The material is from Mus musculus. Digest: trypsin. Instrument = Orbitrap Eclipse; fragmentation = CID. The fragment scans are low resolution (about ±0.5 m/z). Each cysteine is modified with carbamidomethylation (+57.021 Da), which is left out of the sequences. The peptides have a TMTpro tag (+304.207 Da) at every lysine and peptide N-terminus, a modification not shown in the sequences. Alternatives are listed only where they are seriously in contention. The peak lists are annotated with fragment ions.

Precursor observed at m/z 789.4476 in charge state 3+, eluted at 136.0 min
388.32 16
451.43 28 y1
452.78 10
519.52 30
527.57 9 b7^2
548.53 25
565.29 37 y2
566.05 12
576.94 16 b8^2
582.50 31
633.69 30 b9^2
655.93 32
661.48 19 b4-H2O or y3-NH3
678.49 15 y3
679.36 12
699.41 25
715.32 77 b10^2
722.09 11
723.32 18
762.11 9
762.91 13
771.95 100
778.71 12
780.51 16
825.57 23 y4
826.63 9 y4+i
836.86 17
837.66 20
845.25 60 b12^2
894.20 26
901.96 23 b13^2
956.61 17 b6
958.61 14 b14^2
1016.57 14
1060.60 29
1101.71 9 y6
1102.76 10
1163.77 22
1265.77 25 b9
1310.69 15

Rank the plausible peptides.
SSSIYNPVIYIM[Oxidation]LNK - almost certain, 99%